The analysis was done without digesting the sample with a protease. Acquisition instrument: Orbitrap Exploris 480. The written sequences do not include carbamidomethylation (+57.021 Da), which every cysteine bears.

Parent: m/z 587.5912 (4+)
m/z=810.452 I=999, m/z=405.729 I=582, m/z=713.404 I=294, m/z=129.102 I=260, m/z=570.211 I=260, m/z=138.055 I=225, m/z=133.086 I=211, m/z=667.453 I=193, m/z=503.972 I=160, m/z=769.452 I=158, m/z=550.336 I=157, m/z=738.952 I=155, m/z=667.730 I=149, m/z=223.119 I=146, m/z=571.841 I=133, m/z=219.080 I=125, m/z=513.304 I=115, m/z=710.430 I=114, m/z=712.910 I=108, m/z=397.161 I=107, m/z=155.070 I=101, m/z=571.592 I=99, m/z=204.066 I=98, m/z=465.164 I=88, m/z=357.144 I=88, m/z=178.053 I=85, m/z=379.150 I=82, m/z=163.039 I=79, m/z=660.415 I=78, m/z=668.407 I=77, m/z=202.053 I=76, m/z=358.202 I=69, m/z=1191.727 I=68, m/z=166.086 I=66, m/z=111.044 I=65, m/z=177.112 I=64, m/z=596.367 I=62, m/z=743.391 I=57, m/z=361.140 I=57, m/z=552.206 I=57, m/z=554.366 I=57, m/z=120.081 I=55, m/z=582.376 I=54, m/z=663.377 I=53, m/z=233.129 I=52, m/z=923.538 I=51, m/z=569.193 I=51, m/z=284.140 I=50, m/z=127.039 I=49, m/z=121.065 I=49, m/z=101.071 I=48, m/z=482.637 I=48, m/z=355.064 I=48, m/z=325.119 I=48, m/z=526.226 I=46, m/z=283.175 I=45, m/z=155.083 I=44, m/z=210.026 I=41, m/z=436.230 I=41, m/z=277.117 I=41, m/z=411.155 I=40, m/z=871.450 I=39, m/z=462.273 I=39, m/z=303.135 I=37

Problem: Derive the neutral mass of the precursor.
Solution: Applying (m/z − 1.00728) × 4 yields 2346.336 Da.

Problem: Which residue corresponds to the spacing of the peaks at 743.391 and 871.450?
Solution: The spacing comes out at 128.059. That corresponds to glutamine (Q), residue mass 128.059.

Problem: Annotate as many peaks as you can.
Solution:
101.071,immonium Q
155.083,b2-CH4SO
219.080,b2
283.175,b3-CH4SO
284.140,int(PW)
405.729,y6++
436.230,b7++
462.273,y7++
513.304,b13+++
550.336,y4
554.366,int(PKTKV)
571.592,parent-CH4SO++++
571.841,parent-CH4SO++++ isotope
663.377,b11++
667.453,int(PKTKVI)
667.730,y16+++
710.430,y17+++
712.910,b12++
713.404,y5
738.952,y12++
743.391,b6
769.452,b13++
810.452,y6
871.450,b7
923.538,y7

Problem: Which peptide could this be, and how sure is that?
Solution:
* AM[+15.9949]KPWIQPKTKVIPYVRYL, probability 0.99

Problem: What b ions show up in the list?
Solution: b2, b6, b7, b11, b12 and b13.